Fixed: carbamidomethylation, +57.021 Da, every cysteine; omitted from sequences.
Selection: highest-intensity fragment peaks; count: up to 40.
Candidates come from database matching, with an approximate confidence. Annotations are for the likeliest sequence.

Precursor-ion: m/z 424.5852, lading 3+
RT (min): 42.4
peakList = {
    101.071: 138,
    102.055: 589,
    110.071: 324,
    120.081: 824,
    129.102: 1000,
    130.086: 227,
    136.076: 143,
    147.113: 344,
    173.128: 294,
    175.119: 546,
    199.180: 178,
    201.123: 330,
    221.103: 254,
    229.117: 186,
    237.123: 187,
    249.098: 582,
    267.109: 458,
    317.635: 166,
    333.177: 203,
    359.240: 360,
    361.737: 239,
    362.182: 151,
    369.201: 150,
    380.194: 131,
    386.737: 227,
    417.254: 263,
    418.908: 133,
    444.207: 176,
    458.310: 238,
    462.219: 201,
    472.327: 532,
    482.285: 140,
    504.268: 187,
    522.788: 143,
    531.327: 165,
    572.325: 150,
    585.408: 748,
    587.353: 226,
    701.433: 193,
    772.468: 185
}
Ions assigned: 175.119 y1; 359.240 y3; 458.310 y4; 587.353 y5; 572.325 y10^2+; 418.908 p-NH3^3+; 102.055 immonium E
ID: KADLEKEVALR
Confidence: 45%
Other possibilities: KADLEKEVAIR - 45%
The I/L forms fit the peaks equally well.

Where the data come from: enzyme=trypsin. Fragmentation by HCD; spectra measured on Orbitrap Exploris 480.